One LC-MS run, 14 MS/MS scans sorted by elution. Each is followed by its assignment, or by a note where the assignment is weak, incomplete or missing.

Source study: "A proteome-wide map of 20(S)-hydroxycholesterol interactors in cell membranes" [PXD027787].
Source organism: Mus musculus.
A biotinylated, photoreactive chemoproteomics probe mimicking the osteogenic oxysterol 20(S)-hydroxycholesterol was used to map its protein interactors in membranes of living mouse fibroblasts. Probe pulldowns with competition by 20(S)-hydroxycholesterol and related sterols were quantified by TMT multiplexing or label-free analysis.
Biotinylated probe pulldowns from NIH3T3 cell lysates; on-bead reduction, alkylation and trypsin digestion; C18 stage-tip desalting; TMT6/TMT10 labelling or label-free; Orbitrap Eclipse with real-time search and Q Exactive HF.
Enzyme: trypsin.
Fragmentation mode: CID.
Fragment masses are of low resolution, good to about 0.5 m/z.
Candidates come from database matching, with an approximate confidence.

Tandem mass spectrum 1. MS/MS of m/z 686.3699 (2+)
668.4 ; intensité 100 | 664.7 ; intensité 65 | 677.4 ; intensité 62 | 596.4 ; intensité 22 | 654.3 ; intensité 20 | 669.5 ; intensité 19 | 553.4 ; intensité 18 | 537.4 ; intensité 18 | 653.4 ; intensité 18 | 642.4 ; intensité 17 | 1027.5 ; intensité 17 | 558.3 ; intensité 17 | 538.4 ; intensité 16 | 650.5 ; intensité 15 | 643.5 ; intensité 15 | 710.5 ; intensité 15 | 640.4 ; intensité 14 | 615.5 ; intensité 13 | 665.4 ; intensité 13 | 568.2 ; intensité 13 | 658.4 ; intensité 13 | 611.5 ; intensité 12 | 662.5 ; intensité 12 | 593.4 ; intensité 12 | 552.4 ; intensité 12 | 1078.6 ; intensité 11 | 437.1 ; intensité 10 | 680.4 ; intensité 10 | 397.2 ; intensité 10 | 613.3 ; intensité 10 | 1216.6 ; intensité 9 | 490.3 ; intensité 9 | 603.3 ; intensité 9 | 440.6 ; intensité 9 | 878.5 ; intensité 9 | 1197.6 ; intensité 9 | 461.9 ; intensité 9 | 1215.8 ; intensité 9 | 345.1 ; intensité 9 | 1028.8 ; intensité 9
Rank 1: (+229.16)-DTTYSVTVTR
Confidence in the match: very likely, 90%
Precursor mass error: +0.6 ppm; Matched intensity: 23%; Measured neutral mass: 1370.725 Da
Peak assignments: 345.1 b1; 558.3 y5-17; 662.5 y6; 677.4 parent-18^2+; 710.5 b4; 878.5 b6-18; 1027.5 y9; 1078.6 b8-18; 1197.6 b9

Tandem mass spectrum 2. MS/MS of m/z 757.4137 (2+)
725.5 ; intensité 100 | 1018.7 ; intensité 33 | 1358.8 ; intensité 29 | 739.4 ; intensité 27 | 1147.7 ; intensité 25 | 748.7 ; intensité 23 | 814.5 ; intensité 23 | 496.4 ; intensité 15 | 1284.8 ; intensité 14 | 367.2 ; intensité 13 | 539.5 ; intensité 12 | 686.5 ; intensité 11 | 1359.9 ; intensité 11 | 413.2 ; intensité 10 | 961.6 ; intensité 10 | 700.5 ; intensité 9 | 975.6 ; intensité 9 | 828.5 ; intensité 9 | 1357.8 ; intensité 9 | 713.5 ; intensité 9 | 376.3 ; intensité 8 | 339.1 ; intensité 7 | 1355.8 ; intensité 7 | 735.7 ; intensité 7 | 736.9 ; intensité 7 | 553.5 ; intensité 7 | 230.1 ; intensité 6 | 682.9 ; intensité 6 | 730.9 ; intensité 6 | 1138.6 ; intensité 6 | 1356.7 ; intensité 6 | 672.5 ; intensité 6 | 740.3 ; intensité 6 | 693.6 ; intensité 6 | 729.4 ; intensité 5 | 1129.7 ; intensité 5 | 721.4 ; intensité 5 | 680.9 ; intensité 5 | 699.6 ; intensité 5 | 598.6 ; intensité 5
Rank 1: (+229.16)-HEGFGAFYK(+229.16)
Confidence in the match: near certain, 99%
Precursor mass error: -0.2 ppm; Matched intensity: 50%; Measured neutral mass: 1512.813 Da
Peak assignments: 367.2 b1; 376.3 y1; 496.4 b2; 539.5 y2; 553.5 b3; 672.5 a4; 686.5 y3; 700.5 b4; 729.4 a5; 739.4 b5-18; 740.3 b5-18 iso1; 748.7 parent-18^2+; 814.5 y5; 828.5 b6; 961.6 y6; 975.6 b7; 1018.7 y7; 1129.7 y8-18; 1138.6 b8; 1147.7 y8

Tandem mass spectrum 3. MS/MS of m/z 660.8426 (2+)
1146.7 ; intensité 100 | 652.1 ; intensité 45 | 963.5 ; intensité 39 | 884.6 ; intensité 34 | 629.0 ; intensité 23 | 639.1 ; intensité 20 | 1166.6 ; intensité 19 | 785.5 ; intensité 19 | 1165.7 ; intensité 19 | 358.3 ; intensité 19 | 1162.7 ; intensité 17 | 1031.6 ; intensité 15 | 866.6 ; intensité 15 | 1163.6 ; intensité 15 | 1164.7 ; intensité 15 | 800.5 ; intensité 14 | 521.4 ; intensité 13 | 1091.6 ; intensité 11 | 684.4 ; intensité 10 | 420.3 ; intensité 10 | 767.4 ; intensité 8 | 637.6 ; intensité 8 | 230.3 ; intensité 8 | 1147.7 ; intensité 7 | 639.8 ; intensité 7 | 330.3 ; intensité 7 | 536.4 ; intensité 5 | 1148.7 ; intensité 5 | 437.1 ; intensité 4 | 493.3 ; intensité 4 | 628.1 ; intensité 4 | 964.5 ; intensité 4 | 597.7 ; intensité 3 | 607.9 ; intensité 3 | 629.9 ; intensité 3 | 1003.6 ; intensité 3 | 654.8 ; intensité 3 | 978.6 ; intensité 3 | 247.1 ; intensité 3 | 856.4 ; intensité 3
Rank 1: (+229.16)-QYYTVFDR
Confidence in the match: near certain, 99%
Precursor mass error: -0.5 ppm; Matched intensity: 67%; Measured neutral mass: 1319.671 Da
Peak assignments: 330.3 a1; 358.3 b1; 420.3 y3-17; 437.1 y3; 493.3 a2; 521.4 b2; 536.4 y4; 652.1 parent-18^2+; 684.4 b3; 767.4 b4-18; 785.5 b4; 800.5 y6; 856.4 a5; 866.6 b5-18; 884.6 b5; 963.5 y7; 964.5 y7 iso1; 1003.6 a6; 1031.6 b6; 1146.7 b7; 1147.7 b7 iso1

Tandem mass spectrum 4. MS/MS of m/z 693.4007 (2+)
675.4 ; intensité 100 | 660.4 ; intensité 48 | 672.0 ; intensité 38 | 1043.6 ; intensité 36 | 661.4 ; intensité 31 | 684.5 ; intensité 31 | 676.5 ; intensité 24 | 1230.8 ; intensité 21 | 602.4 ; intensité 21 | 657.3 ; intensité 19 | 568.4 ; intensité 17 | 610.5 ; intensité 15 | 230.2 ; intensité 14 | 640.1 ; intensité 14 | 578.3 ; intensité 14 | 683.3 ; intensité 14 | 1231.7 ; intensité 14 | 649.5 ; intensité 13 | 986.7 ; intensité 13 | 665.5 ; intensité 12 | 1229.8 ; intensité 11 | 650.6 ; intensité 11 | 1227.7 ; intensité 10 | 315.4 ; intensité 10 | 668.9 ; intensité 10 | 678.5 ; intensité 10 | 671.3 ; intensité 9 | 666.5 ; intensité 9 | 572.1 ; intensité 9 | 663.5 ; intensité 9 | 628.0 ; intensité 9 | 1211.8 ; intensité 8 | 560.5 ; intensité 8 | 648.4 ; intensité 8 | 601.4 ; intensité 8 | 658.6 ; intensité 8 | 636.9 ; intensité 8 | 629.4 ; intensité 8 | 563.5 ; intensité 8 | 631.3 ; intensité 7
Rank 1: (+229.16)-LGVPEGASASIR
Confidence in the match: likely, 80%
Other candidates: none of these (long shot, 20%)
Measured neutral mass: 1384.787 Da
Peak assignments: 315.4 a1; 568.4 a4; 578.3 b4-18; 661.4 y7; 684.5 parent-18^2+; 986.7 y10; 1043.6 y11; 1211.8 b11

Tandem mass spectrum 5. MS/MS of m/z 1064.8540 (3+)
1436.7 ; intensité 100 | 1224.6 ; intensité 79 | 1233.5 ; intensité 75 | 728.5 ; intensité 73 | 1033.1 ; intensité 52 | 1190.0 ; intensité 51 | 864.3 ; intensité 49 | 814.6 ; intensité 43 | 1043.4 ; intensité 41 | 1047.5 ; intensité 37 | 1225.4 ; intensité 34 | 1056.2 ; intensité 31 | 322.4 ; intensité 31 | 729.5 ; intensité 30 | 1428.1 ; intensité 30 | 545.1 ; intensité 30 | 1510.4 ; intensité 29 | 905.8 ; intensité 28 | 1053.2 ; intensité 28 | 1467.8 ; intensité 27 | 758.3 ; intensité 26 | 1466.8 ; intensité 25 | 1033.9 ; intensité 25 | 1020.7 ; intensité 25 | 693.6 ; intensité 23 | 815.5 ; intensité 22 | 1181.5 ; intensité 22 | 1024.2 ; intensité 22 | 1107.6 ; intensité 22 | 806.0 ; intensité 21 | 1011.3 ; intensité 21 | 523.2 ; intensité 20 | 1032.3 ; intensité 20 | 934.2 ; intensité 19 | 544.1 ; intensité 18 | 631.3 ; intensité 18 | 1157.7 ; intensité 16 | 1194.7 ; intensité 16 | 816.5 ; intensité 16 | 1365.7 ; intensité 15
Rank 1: (+229.16)-GQVTLYEHNNELVTGNSYESPPPDFR
Confidence in the match: near certain, 99%
Precursor mass error: +1.2 ppm; Matched intensity: 52%; Measured neutral mass: 3191.540 Da
Peak assignments: 322.4 y2; 631.3 y5; 693.6 b10^2+; 728.5 y6; 729.5 y6 iso1; 758.3 b11^2+; 814.6 b12^2+; 815.5 y7; 864.3 b13^2+; 905.8 b14-18^2+; 934.2 b15-18^2+; 1020.7 b7; 1043.4 b17^2+; 1107.6 y9; 1157.7 b8; 1190.0 b19^2+; 1194.7 y10; 1233.5 y21^2+ or b20^2+; 1365.7 y12; 1466.8 y13; 1467.8 y13 iso1

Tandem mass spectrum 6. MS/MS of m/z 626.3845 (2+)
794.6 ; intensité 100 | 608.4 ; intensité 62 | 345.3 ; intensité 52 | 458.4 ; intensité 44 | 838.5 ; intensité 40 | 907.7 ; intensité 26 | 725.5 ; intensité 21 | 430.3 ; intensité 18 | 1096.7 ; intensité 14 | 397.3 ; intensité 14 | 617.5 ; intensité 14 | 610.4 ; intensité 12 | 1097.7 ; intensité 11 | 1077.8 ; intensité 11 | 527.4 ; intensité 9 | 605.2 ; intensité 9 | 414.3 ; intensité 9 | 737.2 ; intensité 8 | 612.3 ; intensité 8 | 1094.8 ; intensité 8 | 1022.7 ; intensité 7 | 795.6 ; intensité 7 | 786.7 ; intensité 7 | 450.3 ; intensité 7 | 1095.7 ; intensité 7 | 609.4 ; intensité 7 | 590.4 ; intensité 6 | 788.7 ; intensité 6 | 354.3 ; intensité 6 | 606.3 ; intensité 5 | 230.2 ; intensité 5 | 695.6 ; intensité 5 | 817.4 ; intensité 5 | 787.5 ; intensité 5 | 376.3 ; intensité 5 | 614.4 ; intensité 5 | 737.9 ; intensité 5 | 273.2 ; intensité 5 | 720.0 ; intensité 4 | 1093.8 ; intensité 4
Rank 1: (+229.16)-DIPAVLPAAR
Confidence in the match: near certain, 99%
Precursor mass error: -0.4 ppm; Matched intensity: 71%; Measured neutral mass: 1250.754 Da
Peak assignments: 345.3 b1; 397.3 y4-17; 414.3 y4; 430.3 a2; 458.4 b2; 527.4 y5 or a3; 608.4 b4-18; 617.5 parent-18^2+; 725.5 b5; 794.6 y8; 795.6 y8 iso1; 838.5 b6; 907.7 y9; 1077.8 b9

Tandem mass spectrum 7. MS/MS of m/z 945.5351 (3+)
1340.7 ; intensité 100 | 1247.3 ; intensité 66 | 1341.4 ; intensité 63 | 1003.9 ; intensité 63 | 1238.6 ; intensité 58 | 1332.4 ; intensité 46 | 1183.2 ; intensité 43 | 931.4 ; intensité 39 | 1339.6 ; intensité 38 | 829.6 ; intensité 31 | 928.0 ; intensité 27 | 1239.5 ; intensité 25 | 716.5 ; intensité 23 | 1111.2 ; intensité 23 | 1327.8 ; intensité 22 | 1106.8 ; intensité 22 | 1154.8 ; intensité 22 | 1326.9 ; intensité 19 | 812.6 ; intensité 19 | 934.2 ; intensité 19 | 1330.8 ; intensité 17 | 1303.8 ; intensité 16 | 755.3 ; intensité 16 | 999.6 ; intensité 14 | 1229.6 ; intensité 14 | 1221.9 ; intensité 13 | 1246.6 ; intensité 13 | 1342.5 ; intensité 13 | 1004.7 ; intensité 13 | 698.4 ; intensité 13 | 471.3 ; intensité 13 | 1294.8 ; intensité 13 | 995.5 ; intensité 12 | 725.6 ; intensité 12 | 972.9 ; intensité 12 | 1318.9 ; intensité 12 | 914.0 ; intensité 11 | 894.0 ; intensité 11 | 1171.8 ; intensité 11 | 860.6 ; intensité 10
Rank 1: (+229.16)-IQGSTIPINQARPNYNLTFTK(+229.16)
Confidence in the match: very likely, 90%
Precursor mass error: -0.8 ppm; Matched intensity: 24%; Measured neutral mass: 2833.583 Da
Peak assignments: 471.3 b2; 698.4 b5-18; 716.5 b5; 725.6 y4; 755.3 b12^2+; 812.6 b6-17; 829.6 b6; 860.6 b14^2+; 1003.9 y15^2+; 1229.6 y8; 1246.6 y20^2+; 1326.9 y9

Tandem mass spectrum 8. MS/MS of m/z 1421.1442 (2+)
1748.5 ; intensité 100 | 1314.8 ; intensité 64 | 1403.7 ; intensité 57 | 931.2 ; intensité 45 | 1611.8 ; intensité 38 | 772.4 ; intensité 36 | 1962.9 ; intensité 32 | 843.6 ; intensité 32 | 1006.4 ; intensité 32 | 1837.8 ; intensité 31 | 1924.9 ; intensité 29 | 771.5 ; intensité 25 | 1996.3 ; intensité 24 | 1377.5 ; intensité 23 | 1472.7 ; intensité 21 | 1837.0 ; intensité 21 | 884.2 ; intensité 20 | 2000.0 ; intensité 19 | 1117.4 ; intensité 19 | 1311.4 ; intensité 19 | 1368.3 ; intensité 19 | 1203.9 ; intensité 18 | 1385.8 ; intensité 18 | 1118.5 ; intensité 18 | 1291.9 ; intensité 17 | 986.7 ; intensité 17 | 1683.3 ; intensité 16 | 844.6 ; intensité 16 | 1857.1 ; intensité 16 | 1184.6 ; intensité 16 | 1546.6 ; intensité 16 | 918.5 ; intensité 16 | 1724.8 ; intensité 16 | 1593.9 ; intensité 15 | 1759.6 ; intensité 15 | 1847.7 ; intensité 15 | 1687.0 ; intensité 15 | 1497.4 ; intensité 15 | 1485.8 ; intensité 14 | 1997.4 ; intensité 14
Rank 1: (+229.16)-FSFC(+57.02)FSPEPEAEAQAAAGPGPC(+57.02)ER
Confidence in the match: very likely, 90%
Precursor mass error: +0.0 ppm; Matched intensity: 21%; Measured neutral mass: 2840.274 Da
Peak assignments: 771.5 b4; 772.4 y7; 843.6 y8; 844.6 y8 iso1; 918.5 b5; 1184.6 y12; 1203.9 a8; 1593.9 y16-17; 1837.0 y18; 1857.1 b14

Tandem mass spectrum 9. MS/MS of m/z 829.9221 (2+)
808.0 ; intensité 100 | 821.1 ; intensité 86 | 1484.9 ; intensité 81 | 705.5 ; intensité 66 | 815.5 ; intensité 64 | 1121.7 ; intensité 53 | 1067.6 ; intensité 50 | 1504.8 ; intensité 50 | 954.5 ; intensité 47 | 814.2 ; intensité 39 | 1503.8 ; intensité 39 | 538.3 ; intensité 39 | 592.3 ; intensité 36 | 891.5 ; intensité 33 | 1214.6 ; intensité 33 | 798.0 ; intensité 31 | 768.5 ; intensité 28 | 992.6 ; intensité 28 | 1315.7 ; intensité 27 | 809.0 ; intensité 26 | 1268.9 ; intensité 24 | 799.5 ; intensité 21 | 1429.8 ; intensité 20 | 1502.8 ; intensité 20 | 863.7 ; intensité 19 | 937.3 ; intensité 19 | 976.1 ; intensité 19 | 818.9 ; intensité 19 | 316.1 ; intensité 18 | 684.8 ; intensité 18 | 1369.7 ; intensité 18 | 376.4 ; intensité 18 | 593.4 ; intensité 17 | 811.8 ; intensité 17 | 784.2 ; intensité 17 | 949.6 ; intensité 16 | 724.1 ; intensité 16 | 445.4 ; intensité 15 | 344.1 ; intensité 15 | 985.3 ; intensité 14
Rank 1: (+229.16)-NTFLWTEFTDR
Confidence in the match: near certain, 99%
Precursor mass error: -0.4 ppm; Matched intensity: 51%; Measured neutral mass: 1657.830 Da
Peak assignments: 344.1 b1; 445.4 b2; 538.3 y4; 592.3 b3; 593.4 b3 iso1; 705.5 b4; 768.5 y6; 821.1 parent-18^2+; 891.5 b5; 954.5 y7; 992.6 b6; 1067.6 y8; 1121.7 b7; 1214.6 y9; 1315.7 y10; 1369.7 b9; 1484.9 b10

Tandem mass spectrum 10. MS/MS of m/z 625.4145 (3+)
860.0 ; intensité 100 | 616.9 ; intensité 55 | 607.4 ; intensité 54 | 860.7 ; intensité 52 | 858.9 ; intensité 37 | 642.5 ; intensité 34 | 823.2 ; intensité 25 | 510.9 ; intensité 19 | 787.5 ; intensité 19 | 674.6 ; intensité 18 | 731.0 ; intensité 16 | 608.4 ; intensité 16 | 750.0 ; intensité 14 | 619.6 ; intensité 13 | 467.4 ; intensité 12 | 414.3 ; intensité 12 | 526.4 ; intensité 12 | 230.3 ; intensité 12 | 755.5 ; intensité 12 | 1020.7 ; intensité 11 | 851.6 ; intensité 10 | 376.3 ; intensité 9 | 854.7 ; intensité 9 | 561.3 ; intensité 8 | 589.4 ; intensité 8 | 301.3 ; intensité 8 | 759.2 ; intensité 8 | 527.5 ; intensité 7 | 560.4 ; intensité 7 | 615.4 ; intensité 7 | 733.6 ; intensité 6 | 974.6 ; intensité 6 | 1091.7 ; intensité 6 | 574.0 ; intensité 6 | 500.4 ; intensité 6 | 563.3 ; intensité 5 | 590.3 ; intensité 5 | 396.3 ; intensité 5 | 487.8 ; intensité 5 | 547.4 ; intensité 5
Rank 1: (+229.16)-ALIDIVSSLK(+229.16)K(+229.16)
Confidence in the match: near certain, 99%
Precursor mass error: -0.2 ppm; Matched intensity: 42%; Measured neutral mass: 1873.222 Da
Peak assignments: 301.3 b1; 376.3 y1; 396.3 b2-18; 414.3 b2; 467.4 y4^2+; 487.8 y9^3+; 510.9 y5^2+; 560.4 y6^2+; 616.9 y7^2+; 619.6 parent-18^3+; 642.5 b4; 674.6 y8^2+; 731.0 y9^2+; 733.6 y2; 750.0 b10^2+; 755.5 b5; 787.5 y10^2+; 854.7 b6; 1020.7 y5

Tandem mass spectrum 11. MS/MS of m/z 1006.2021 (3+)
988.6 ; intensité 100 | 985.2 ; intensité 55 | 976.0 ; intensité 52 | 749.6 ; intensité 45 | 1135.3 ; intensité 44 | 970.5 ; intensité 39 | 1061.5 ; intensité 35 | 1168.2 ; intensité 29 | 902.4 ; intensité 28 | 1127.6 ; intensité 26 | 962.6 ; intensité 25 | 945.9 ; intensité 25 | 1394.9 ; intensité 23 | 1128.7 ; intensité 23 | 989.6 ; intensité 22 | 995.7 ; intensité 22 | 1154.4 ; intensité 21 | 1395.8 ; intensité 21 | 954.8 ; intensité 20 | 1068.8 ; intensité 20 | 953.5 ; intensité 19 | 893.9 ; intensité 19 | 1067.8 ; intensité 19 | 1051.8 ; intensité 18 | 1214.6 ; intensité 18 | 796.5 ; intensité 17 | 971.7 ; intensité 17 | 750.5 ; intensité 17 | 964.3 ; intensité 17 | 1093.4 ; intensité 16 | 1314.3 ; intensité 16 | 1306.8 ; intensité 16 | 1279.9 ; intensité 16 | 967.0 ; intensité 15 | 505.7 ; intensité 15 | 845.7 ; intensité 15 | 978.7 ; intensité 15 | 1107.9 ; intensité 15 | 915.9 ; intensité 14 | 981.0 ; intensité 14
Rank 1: (+229.16)-GYYEQTGVGPLPVVLFNGM(+15.99)PFEK(+229.16)
Confidence in the match: very likely, 90%
Precursor mass error: +0.8 ppm; Matched intensity: 38%; Measured neutral mass: 3015.584 Da
Peak assignments: 749.6 y4; 750.5 y4 iso1; 845.7 b14^2+; 902.4 b15^2+; 945.9 y15^2+; 953.5 y6; 971.7 b6; 976.0 b16^2+; 1061.5 b18^2+; 1067.8 y7; 1127.6 b8; 1128.7 b8 iso1; 1214.6 y8; 1394.9 b11; 1395.8 b11 iso1

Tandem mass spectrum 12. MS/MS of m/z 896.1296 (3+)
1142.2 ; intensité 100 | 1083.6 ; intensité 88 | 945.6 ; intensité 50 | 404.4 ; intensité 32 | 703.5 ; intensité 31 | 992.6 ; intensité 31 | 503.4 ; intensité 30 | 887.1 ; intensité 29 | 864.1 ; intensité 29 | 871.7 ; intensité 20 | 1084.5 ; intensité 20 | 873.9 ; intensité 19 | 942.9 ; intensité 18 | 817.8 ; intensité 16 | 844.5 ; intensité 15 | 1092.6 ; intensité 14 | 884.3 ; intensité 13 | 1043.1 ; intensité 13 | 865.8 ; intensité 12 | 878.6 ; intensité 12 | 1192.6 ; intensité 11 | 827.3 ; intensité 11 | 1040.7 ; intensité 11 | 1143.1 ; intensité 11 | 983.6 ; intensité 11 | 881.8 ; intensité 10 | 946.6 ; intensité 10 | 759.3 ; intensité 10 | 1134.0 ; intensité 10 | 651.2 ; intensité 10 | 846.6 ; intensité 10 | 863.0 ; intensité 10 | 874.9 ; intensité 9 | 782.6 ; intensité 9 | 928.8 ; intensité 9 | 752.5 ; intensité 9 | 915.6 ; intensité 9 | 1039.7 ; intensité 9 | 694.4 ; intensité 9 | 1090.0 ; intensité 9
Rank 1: (+229.16)-SDGNQLTPEEIENDLVTVVTQR
Confidence in the match: very likely, 90%
Precursor mass error: +0.4 ppm; Matched intensity: 61%; Measured neutral mass: 2685.367 Da
Peak assignments: 404.4 y3 or a2; 503.4 y4; 694.4 y12^2+; 703.5 y6; 844.5 b6; 871.7 y15^2+; 915.6 y8; 942.9 b15^2+; 945.6 b7; 946.6 b7 iso1; 983.6 b16-18^2+; 992.6 b16^2+; 1083.6 b18-18^2+; 1092.6 b18^2+; 1142.2 b19^2+; 1192.6 b20^2+

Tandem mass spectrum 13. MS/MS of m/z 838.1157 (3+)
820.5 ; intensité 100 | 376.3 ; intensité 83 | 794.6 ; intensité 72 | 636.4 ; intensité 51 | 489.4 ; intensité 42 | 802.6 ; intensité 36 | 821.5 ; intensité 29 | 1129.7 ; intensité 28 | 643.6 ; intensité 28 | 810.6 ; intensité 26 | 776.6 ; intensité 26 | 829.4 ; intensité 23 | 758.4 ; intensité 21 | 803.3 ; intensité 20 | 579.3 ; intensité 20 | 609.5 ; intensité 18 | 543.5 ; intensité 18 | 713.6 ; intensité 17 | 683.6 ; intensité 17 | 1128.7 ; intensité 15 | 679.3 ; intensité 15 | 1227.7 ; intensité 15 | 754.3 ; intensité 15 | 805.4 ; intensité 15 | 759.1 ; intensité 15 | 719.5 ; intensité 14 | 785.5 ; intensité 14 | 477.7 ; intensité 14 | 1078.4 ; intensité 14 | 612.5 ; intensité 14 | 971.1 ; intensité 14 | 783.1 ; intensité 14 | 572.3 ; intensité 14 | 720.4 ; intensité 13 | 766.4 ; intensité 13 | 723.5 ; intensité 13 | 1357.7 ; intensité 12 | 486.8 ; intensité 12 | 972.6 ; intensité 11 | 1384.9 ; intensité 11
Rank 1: (+229.16)-ETLAQTVLAEVPTQMVSYFR
Confidence in the match: very likely, 90%
Precursor mass error: +0.3 ppm; Matched intensity: 27%; Measured neutral mass: 2511.325 Da
Peak assignments: 572.3 y4; 643.6 b10^2+; 783.1 b13-18^2+; 785.5 y6-17; 802.6 y6; 820.5 y14^2+; 972.6 b7; 1128.7 y9; 1227.7 y10; 1384.9 b11

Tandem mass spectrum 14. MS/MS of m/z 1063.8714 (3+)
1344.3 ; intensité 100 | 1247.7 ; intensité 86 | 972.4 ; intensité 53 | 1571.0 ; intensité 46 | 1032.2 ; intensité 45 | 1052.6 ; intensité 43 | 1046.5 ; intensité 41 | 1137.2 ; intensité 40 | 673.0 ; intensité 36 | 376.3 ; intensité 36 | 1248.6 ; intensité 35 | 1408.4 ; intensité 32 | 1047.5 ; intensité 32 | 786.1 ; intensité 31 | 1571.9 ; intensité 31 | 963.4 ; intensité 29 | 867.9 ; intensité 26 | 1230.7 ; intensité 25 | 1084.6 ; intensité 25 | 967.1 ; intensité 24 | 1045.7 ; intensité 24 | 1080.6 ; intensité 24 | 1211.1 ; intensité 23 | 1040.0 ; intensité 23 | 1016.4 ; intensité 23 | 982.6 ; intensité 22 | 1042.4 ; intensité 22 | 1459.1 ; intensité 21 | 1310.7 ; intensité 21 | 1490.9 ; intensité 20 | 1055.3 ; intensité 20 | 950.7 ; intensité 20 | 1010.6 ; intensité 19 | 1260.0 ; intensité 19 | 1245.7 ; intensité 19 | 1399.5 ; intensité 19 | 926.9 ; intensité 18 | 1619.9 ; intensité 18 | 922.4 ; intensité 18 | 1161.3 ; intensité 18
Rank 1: (+229.16)-FDAVSGDYYPIIYFNDYWNLQK(+229.16)
Confidence in the match: very likely, 90%
Precursor mass error: +0.7 ppm; Matched intensity: 45%; Measured neutral mass: 3188.592 Da
Peak assignments: 376.3 y1; 673.0 b10^2+; 786.1 b12^2+; 867.9 b13^2+; 972.4 y13^2+; 1046.5 b16-18^2+; 1055.3 b16^2+; 1080.6 y6; 1084.6 b8; 1137.2 b17^2+; 1247.7 b9; 1248.6 b9 iso1; 1571.0 b12; 1571.9 b12 iso1; 1619.9 y10